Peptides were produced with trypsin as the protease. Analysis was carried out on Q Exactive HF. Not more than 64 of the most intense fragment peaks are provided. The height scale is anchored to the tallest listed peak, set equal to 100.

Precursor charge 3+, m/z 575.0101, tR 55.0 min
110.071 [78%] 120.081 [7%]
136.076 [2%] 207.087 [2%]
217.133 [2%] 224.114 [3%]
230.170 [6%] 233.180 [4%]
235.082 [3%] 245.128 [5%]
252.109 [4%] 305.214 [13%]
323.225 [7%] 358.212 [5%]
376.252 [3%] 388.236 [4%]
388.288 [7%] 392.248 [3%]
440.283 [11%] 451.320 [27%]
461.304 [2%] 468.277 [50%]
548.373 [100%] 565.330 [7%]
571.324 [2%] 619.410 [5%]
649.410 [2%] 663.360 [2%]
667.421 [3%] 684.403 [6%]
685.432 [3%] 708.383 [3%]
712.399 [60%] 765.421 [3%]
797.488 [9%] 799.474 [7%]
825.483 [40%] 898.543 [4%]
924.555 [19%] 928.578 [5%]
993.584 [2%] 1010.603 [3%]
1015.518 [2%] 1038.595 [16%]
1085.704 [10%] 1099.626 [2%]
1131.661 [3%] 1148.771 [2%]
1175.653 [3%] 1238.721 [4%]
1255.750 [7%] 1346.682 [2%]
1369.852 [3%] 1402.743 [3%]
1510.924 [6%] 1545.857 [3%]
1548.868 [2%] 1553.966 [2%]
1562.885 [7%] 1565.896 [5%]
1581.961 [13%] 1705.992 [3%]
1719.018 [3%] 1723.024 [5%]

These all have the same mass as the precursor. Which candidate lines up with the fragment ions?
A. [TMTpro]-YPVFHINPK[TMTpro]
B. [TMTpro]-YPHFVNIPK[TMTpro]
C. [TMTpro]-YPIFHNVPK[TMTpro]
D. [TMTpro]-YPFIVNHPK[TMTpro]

D, sequence [TMTpro]-YPFIVNHPK[TMTpro]. The b and y ion matches total 6 for A, 6 for B, 8 for C and 13 for D.

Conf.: confident, 99%
Assigned peaks:
immonium H 110.071
immonium F 120.081
immonium Y 136.076
int(PF-CO) 217.133
int(NH-CO) 224.114
int(PF) 245.128
int(NH) 252.109
whole tag 305.214
int(PFI) 358.212
a1 440.283
y1 451.320
b1 468.277
y2 548.373
b2 565.330
int(PFIVN) 571.324
y3-H2O 667.421
a3 684.403
y3 685.432
int(PFIVNH) 708.383
b3 712.399
a4 797.488
y4 799.474
b4 825.483
y5 898.543
b5 924.555
a6 1010.603
b6 1038.595
b7 1175.653
y8-NH3 1238.721
y8 1255.750
p 1723.024